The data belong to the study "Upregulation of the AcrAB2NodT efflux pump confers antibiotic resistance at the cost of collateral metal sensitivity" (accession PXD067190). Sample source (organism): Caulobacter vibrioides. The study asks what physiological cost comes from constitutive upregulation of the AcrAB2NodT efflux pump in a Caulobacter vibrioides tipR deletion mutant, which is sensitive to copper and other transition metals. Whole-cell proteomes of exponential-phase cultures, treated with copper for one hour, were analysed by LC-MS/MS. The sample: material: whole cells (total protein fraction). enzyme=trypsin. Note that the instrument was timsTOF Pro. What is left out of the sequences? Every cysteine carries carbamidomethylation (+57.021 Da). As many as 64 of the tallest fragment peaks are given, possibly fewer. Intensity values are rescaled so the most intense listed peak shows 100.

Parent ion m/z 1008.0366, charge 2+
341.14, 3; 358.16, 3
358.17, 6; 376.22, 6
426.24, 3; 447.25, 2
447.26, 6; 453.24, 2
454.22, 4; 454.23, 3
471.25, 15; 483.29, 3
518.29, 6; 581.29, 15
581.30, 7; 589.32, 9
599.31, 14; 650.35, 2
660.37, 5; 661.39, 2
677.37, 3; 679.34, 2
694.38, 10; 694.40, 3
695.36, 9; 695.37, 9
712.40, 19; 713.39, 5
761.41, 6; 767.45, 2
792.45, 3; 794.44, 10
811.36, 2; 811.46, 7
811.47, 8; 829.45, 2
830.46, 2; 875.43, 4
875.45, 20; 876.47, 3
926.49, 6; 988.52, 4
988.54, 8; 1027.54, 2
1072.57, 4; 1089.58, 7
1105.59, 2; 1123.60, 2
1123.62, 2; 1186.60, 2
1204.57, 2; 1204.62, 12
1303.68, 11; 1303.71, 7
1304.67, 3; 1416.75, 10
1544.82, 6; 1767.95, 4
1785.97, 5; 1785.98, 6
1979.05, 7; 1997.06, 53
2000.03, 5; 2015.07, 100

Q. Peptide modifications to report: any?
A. No, none.

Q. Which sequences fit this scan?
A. QTQLQIVDTLNTAAAAAGTK
Assignment confidence: high, 99%

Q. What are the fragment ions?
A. 2015.07: parent; 875.45: y10; 712.40: b6; 471.25: b4; 599.31: b5; 1204.62: y13; 1303.68: y14; 794.44: b7-NH3; 694.38: b6-H2O; 1416.75: y15; 695.37: b6-NH3; 589.32: y7; 988.54: y11; 811.47: b7; 1089.58: y12; 581.30: b5-H2O; 447.26: y5; 518.29: y6; 376.22: y4; 761.41: y9; 1544.82: y16; 358.17: b3; 926.49: b8; 660.37: y8; 1785.97: y18; 1767.95: b18; 1072.57: y12-NH3; 341.14: b3-NH3; 454.23: b4-NH3; 483.29: internal QLQI; 1186.60: y13-H2O; 453.24: b4-H2O; 1123.60: b10-NH3; 1027.54: b9; 829.45: y17++

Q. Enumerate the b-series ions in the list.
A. b3, b4, b5, b6, b7, b8, b9 and b18.